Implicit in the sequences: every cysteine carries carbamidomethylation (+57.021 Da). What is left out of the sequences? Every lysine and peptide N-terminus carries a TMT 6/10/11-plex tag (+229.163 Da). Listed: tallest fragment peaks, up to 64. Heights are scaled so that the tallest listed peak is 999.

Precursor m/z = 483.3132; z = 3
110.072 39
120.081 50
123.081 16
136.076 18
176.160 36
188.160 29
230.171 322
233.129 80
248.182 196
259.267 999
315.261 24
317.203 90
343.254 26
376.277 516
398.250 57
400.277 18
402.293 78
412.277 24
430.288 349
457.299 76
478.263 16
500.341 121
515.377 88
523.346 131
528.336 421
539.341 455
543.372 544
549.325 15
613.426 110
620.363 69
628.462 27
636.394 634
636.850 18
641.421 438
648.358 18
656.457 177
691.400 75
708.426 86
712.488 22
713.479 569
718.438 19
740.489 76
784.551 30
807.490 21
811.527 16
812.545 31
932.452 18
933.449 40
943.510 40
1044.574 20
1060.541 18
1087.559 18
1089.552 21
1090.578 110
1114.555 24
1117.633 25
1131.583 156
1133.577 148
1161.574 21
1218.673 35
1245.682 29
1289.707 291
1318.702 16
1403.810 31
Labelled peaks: y1 376.277, y2 539.341, y3 636.394, b1 317.203, b2 430.288, b3 543.372, b4 656.457, b5 713.479, b6 812.545, y4-17 718.438, b2-18 412.277, a2 402.293, a3 515.377, a4 628.462, a6 784.551, Y immonium 136.076, whole tag 230.171
Putative peptide: SIIIGVPYK
Estimated confidence: 0.99
Alternatives: none
Elemental formula: C64[13C]8H120N12[15N]2O16 | Share of listed intensity explained: 48% | Protein: Uncharacterized protein YjcH (yjcH, O31630) | Stretches of unproven order: none
Probably mixed in: IGGALVANFK (3+), giving b2 400.277, b3 457.299, y2 523.346, b4 528.336, b5 641.421, y4 708.426, b6 740.489, y5 807.490, b7 811.527

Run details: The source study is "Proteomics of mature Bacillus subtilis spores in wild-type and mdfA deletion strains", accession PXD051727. The sample originates from Bacillus subtilis PY79. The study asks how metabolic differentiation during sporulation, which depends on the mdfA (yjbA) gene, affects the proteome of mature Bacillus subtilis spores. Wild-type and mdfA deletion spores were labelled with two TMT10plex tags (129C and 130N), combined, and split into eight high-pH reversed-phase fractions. Peptides were generated by digestion with trypsin. Spectrometer: Orbitrap Fusion.